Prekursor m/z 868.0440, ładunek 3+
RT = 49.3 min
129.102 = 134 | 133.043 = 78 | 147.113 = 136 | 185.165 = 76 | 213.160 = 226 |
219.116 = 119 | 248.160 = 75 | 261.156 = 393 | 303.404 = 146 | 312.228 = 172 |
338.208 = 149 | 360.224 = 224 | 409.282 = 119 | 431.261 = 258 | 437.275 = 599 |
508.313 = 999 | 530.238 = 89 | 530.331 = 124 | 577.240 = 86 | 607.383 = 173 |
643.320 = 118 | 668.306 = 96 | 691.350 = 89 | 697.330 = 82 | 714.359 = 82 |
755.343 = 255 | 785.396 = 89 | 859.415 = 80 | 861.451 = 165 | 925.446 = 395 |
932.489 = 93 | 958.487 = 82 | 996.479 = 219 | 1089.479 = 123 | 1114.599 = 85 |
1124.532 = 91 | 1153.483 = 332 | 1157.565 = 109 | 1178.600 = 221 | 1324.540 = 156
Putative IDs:
1) LAAC(+57.02)NIAAGGGDC(+57.02)SC(+57.02)QAGLSC(+57.02)M(+15.99)LTK [fairly confident, 90%]
Modified residues: carbamidomethylation on C4, carbamidomethylation on C13, carbamidomethylation on C15, carbamidomethylation on C21 and oxidation on M22
Formula: C101H172N32O38S5
Mass error: -0.5 ppm
Share of listed intensity explained: 30%
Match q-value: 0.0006
Residues whose order the peaks leave open: L1-N5, G9-C15, G18-L19, C21-L23
Ion assignments:
129.102: y(1)-H2O
133.043: immonium C(cam)
147.113: y(1)
248.160: y(2)
530.238: b(5)
643.320: b(6)
668.306: y(5)
697.330: b(7)-NH3
714.359: b(7)
755.343: y(6)
785.396: b(8)
861.451: y(8)-CH4SO
925.446: y(8)
932.489: y(9)-CH4SO
996.479: y(9)
1124.532: y(10)

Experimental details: Digestion protease: trypsin. Fragmentation mode: HCD.